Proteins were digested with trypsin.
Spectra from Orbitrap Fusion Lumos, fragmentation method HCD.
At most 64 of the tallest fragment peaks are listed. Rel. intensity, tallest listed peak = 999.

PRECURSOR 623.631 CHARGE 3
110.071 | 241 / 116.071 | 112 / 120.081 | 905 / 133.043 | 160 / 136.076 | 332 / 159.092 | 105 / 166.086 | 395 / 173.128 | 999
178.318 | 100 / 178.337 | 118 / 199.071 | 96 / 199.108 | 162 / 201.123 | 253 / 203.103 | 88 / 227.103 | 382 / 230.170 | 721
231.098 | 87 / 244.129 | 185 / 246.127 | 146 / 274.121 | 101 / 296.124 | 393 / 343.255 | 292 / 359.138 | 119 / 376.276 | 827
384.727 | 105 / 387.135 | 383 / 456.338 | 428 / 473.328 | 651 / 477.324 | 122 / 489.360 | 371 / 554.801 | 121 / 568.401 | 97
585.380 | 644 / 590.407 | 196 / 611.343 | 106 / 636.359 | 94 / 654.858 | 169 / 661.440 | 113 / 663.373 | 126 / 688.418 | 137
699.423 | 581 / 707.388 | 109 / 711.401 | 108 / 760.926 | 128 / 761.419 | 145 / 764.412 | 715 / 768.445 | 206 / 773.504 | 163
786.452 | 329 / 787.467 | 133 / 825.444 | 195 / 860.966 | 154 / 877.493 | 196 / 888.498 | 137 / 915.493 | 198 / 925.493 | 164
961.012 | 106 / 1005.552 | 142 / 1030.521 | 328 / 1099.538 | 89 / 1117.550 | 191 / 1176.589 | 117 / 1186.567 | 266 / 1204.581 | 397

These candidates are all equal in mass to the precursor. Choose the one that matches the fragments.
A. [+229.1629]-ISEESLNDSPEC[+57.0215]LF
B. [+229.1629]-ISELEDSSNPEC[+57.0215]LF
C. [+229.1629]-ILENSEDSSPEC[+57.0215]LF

Answer: C, [+229.1629]-ILENSEDSSPEC[+57.0215]LF.

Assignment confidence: 0.99
Annotation: immonium F = 120.081, immonium C(cam) = 133.043, y1 = 166.086, cleaved tag = 230.170, b1 = 343.255, internal PEC[+57.0215] = 387.135, b2 = 456.338, b3 = 585.380, b4 = 699.423, b5-H2O = 768.445, b5 = 786.452, b6 = 915.493, b7 = 1030.521, b8-H2O = 1099.538, b8 = 1117.550, a9 = 1176.589, b9-H2O = 1186.567, b9 = 1204.581